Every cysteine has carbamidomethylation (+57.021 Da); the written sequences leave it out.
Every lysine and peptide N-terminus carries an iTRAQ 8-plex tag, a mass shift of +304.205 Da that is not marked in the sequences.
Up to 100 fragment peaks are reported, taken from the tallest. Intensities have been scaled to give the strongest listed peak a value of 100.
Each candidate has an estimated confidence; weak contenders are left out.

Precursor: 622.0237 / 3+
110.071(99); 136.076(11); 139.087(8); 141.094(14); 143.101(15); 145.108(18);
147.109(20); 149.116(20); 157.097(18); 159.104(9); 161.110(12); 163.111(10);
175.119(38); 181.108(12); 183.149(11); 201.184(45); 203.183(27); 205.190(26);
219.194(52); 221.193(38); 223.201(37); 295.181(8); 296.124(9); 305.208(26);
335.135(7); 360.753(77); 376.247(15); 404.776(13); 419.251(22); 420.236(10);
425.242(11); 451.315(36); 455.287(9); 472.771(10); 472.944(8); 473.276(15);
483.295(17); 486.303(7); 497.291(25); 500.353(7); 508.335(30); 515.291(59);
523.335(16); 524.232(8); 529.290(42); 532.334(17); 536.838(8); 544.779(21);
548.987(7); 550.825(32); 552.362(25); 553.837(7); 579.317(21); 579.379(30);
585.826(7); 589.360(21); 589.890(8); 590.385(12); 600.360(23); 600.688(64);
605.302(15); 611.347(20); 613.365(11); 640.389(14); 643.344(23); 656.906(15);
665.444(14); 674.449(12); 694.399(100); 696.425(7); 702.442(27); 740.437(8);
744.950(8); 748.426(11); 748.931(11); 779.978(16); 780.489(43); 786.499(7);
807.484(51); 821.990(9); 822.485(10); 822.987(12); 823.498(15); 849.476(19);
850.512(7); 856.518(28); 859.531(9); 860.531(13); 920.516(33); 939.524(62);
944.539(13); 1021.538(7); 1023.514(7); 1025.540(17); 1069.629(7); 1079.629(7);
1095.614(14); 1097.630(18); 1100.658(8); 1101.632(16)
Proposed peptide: NIGIM(+15.99)AHIDAGK, near certain
Molecular formula: C67[13C]14H138N22[15N]2O23S | Monoisotopic mass: 1863.0498 Da | Matched intensity: 34% | Backbone bonds with an ion: 11 of 11 | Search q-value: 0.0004 | Taxon: Phaeodactylum tricornutum | Residues the ladder does not order: none
Labelled peaks: y1 (451.315) | y2 (508.335) | y3 (579.379) | y4 (694.399) | y5 (807.484) | y6 (944.539) | y6^2 (472.771) | b1 (419.251) | b2 (532.334) | b3 (589.360) | b4 (702.442) | b5 (849.476) | b6 (920.516) | b7^2 (529.290) | b8^2 (585.826) | b9^2 (643.344) | b6-CH4SO (856.518) | a4 (674.449) | precursor-CH4SO^3 (600.688) | immonium H (110.071) | cleaved tag (305.208)

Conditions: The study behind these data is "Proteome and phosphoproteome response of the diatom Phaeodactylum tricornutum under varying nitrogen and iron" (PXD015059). Sample origin: Phaeodactylum tricornutum. The sample: material: cells. Digestion of the proteins employed trypsin. The spectra were recorded on LTQ Orbitrap Velos.